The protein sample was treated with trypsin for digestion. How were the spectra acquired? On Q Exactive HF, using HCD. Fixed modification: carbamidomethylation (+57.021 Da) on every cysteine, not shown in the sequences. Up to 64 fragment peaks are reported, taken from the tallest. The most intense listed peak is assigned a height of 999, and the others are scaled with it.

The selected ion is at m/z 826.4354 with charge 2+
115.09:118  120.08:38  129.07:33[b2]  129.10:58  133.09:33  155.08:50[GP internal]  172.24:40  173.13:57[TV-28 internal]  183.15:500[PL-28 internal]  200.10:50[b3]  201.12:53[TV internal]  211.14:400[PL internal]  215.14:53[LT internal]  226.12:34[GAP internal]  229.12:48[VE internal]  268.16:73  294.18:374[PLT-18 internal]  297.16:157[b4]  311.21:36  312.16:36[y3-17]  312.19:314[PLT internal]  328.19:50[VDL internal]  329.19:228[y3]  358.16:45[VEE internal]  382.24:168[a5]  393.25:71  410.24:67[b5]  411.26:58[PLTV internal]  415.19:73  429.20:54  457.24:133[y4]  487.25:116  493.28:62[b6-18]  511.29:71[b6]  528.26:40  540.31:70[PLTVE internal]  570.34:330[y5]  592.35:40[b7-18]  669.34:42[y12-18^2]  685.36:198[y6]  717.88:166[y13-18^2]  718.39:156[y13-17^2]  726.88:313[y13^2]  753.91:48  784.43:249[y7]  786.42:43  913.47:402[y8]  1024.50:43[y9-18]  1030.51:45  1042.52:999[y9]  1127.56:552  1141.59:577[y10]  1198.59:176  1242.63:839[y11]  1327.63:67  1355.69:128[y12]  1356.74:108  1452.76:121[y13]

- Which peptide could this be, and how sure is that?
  {"AGAPLTVEEVDLQGPR": 0.99}

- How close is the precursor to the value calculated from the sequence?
  Using the theoretical m/z of 826.4361, one obtains an error of -0.9 ppm.

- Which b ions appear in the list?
  b2, b3, b4, b5 and b6.

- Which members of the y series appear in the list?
  y3, y4, y5, y6, y7, y8, y9, y10, y11, y12 and y13.

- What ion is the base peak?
  Assignment for m/z 1042.52: y9, i.e. the last 9 residues (EEVDLQGPR), charge 1+.